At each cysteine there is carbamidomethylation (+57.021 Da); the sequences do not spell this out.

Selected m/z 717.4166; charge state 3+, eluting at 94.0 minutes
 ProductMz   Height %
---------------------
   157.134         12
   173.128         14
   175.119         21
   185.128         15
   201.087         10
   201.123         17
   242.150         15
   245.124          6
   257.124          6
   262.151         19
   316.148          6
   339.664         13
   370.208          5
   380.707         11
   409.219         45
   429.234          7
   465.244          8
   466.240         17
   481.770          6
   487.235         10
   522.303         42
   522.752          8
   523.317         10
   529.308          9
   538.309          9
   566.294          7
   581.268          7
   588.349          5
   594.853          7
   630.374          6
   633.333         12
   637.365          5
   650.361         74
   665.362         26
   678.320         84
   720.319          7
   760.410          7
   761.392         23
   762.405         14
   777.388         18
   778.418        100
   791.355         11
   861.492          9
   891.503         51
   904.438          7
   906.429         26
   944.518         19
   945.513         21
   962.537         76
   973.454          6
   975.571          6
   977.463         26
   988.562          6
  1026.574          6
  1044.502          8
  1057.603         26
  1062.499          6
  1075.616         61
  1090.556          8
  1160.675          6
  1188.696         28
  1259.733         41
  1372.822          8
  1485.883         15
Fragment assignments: y1 = 175.119, y2 = 262.151, y3 = 409.219, y4 = 522.303, y5 = 650.361, y6 = 778.418, y7 = 891.503, y13 = 1485.883, y17²⁺ = 975.571, b2 = 201.123, b3 = 316.148, b4 = 429.234, b6 = 665.362, b7 = 762.405, b8 = 861.492, b9 = 962.537, b9²⁺ = 481.770, b10 = 1075.616, b10²⁺ = 538.309, b11 = 1188.696, b11²⁺ = 594.853, b12 = 1259.733, b12²⁺ = 630.374, b13 = 1372.822, b18²⁺ = 988.562, y2-NH3 = 245.124, y5-NH3 = 633.333, y6-H2O = 760.410, y6-NH3 = 761.392, y6-H2O²⁺ = 380.707, y8-NH3 = 945.513, b9-H2O = 944.518, b10-H2O = 1057.603, b10-H2O²⁺ = 529.308, a2 = 173.128, a6 = 637.365, int(LA-CO) = 157.134, int(LA) = 185.128, int(LQ) = 242.150, int(QQ) = 257.124, int(LQQ) = 370.208, int(DIVH) = 465.244
Sequence: VTDIVHPVTILALQQIFSR
Conf.: 99%
Elemental formula: C99H164N26O27
Calculated monoisotopic mass: 2149.2259 Da
Intensity explained: 75%
Cleavages seen: 16 of 18
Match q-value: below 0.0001
Observed mass: 2149.228 Da
Likely co-fragmented peptide: YGDAEALALSALAEVPDQYR, charge 3, m/z 718.02; its peaks: y3 = 466.240, y4 = 581.268, y5 = 678.320, b7 = 720.319, y6 = 777.388, b8 = 791.355, b9 = 904.438, y7 = 906.429, y8 = 977.463, y9 = 1090.556

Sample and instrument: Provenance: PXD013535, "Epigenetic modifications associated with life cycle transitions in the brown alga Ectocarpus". The sample material stems from Ectocarpus siliculosus. Conditions of this sample: strain: Ec32; material: histones from isolated nuclei; extract: acid-extracted histones, SDS-PAGE gel band, protease digest. The peptides result from digestion with trypsin. The mass spectrometer used was Q Exactive HF-X, with HCD as the fragmentation method.